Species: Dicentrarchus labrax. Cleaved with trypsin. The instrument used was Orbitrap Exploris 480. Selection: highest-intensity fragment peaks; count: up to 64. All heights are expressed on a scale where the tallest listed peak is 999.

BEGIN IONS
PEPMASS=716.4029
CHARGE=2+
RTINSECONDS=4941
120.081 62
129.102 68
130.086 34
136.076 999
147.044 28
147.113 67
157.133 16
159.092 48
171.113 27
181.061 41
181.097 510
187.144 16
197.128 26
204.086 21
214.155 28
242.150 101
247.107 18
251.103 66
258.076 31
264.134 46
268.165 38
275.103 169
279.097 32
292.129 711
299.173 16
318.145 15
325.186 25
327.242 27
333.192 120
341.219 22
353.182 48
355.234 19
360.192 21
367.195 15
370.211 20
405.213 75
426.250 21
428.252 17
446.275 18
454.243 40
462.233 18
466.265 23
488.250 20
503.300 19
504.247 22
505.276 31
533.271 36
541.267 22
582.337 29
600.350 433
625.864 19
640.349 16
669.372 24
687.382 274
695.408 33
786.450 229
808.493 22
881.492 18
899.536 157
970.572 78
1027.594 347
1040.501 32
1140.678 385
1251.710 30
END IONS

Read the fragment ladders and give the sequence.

The neutral mass is 1430.791 Da for the 2+ precursor at m/z 716.4029.

y series read C-terminus first; origin at water plus a proton (19.018):
y1 147.113: +128.095 = K
y2 333.192: +186.079 = W
y3 446.275: +113.083 = L/I
y4 503.300: +57.025 = G
y5 600.350: +97.050 = P
y6 687.382: +87.032 = S
y7 786.450: +99.068 = V
y8 899.536: +113.086 = L/I
y9 970.572: +71.036 = A
y10 1027.594: +57.022 = G
y11 1140.678: +113.084 = L/I
From the end of the y ladder to the whole peptide (MH+): 291.12 = perhaps Q + Y (order unknown)

b-ion series, N-terminus onward, starting at 1.007 (a proton):
b2 292.129: +291.122 = perhaps Q + Y (order unknown)
b3 405.213: +113.084 = L/I
b4 462.233: +57.020 = G
b5 533.271: +71.038 = A

The steps fix (291.122 Da)LGALVSPGLWK, where a mass stands for residues that they leave open. Read L as L or I.

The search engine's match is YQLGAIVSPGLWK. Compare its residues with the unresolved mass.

291.122: YQ, 291.122 by calculation
Peptide mass: 1430.792 Da (calculated).

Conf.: 99%
Ion assignments:
ion	m/z
y1-H2O	129.102
y1-NH3	130.086
imm Y	136.076
y1	147.113
imm W	159.092
internal LG	171.113
internal QL-CO	214.155
internal QL	242.150
a2	264.134
internal PGL	268.165
b2-NH3	275.103
b2	292.129
internal QLG	299.173
y2	333.192
internal GAIV	341.219
internal LGAI	355.234
internal QLGA	370.211
b3	405.213
y3	446.275
internal PGLW	454.243
b4	462.233
y4	503.300
a5	505.276
b5	533.271
y5	600.350
y12-H2O++	625.864
y6-H2O	669.372
y6	687.382
y7	786.450
y8	899.536
y9	970.572
y10	1027.594
y11	1140.678
y12-NH3	1251.710